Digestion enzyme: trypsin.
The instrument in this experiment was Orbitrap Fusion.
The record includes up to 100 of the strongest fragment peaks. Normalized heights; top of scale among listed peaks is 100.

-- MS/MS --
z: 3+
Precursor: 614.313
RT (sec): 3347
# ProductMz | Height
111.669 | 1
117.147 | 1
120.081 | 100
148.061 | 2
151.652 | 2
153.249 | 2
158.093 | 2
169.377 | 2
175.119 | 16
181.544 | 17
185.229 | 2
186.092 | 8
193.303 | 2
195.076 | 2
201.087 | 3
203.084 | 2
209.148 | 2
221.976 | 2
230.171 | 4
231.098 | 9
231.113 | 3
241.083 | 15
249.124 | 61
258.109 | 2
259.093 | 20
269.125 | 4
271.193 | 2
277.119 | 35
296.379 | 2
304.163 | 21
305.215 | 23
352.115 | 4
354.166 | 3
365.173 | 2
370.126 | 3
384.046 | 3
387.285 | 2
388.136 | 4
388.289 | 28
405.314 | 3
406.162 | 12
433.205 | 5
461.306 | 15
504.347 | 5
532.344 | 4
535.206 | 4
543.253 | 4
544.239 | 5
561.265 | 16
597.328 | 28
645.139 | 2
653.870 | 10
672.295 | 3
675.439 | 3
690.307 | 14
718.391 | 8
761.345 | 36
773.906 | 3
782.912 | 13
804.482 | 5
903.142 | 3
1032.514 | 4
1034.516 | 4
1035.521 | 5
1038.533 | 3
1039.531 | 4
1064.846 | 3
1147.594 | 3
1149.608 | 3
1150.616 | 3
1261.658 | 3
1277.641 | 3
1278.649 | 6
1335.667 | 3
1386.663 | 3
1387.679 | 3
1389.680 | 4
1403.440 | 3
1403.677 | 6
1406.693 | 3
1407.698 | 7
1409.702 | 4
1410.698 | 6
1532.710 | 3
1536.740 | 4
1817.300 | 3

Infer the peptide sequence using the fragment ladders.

The precursor is at m/z 614.313, its charge is 3+, and its neutral mass is 1839.917 Da.

With water plus a proton (19.018) as the starting point, the y ladder from the C-terminus reads:
y1 175.119: +156.101 = R
y2 304.163: +129.044 = E
y3 433.205: +129.042 = E
y4 561.265: +128.060 = Q
y5 690.307: +129.042 = E
y6 761.345: +71.038 = A
Last y ion to MH+: 1079.58 = residues left unassigned

The b-ion series, read from the N-terminus, with a start of 1.007 (one proton):
b2 277.119: +276.112 = possibly E + F
b3 406.162: +129.043 = E
b4 535.206: +129.044 = E

Given the precursor mass, the b ion at 535.206 and the y ion at 761.345 break bonds that are 545.38 apart: possibly K(+304.21) + L/I

That gives <276.112>EE<545.38>AEQEER; these steps do not settle the rest.

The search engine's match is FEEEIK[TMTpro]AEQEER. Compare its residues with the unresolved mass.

Gap 276.112 -> FE (276.111)
Gap 545.38 -> IK[TMTpro] (545.386)
The peptide's calculated mass is 1839.918 Da.

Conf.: confident, 99%
Fragment assignments:
* 120.081 = imm. F
* 158.093 = y1-NH3
* 175.119 = y1
* 201.087 = int. AE
* 231.098 = int. EE-CO
* 241.083 = int. EE-H2O
* 249.124 = a2
* 258.109 = int. EQ
* 259.093 = int. EE
* 277.119 = b2
* 304.163 = y2
* 305.215 = cleaved tag
* 370.126 = int. EEE-H2O
* 388.136 = int. EEE
* 406.162 = b3
* 433.205 = y3
* 504.347 = int. K[TMTpro]A
* 535.206 = b4
* 543.253 = y4-H2O
* 544.239 = y4-NH3
* 561.265 = y4
* 597.328 = y7(2+)
* 653.870 = y8(2+)
* 672.295 = y5-H2O
* 675.439 = int. EIK[TMTpro]
* 690.307 = y5
* 718.391 = y9(2+)
* 761.345 = y6
* 773.906 = y10-H2O(2+)
* 782.912 = y10(2+)
* 804.482 = int. EEIK[TMTpro]